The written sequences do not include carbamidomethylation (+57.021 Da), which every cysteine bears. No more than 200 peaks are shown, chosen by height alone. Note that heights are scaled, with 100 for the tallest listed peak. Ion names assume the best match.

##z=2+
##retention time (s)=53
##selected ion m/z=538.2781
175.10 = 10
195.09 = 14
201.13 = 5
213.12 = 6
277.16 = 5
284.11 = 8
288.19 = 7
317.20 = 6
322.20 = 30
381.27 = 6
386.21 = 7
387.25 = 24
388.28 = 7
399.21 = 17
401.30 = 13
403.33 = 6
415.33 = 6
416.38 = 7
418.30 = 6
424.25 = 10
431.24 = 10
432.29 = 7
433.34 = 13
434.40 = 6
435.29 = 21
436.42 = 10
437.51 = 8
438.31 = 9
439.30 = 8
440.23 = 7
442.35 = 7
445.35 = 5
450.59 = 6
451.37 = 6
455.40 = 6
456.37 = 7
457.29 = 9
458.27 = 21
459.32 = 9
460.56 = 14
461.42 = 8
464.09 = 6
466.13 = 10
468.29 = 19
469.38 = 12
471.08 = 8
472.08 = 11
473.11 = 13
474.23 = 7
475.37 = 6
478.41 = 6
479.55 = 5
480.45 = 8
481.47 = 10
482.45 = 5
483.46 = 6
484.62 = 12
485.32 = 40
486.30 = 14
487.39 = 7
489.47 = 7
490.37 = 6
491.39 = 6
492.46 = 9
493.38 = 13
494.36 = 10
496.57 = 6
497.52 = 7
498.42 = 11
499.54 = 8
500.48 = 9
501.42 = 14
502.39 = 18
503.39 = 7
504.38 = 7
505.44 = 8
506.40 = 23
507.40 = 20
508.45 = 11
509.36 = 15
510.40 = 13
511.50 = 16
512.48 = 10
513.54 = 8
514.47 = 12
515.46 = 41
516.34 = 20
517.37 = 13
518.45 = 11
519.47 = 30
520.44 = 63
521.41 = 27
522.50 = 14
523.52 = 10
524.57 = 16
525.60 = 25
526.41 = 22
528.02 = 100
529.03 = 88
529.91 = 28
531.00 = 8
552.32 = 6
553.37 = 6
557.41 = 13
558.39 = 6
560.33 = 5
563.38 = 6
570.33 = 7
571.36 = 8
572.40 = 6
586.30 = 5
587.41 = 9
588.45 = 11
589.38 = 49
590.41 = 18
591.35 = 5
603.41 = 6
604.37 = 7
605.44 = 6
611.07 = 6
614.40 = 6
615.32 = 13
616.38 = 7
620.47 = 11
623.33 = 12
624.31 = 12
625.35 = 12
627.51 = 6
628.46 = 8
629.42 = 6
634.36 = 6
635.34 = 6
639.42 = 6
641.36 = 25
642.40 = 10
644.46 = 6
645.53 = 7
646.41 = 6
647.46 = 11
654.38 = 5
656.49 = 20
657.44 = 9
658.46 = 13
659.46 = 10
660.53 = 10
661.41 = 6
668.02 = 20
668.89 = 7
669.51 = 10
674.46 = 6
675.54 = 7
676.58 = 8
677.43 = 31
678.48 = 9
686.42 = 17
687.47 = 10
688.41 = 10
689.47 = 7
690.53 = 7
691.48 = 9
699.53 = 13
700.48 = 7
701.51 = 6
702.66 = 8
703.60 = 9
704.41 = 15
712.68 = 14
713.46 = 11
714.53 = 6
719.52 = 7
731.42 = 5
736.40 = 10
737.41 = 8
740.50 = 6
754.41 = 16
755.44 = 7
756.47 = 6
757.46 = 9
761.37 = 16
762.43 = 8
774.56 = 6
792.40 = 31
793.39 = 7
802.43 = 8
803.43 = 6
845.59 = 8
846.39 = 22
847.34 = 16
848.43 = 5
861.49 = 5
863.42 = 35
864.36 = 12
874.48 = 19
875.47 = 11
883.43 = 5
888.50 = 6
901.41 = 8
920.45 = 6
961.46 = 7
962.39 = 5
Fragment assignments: 175.10: y1 +R | 322.20: y2 +F | 435.29: y3 +L | 506.40: y4 +A | 620.47: y5 +N | 677.43: y6 +G | 792.40: y7 +D | 863.42: y8 +A | 920.45: y9 +G | 213.12: b2 +[+42.0106]-LG | 284.11: b3 +A | 399.21: b4 +D | 570.33: b6 +GN | 641.36: b7 +A | 754.41: b8 +L | 901.41: b9 +F | 418.30: y3-NH3 | 195.09: b2-H2O | 381.27: b4-H2O | 623.33: b7-H2O | 624.31: b7-NH3 | 736.40: b8-H2O | 883.43: b9-H2O | 642.40: b7 iso1 | 678.48: y6 iso1 | 755.44: b8 iso1 | 793.39: y7 iso1 | 864.36: y8 iso1
Match: [+42.0106]-LGADGNALFR [favoured]
Precursor neutral mass: 1074.542 Da

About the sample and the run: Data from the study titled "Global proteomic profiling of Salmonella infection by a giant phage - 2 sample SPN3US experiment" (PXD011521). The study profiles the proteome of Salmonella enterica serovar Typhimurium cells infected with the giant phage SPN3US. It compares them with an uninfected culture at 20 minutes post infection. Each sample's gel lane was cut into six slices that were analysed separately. Proteolysis: trypsin. Data acquired on LTQ Orbitrap Velos. MS2 resolution: low (0.5 m/z tolerance).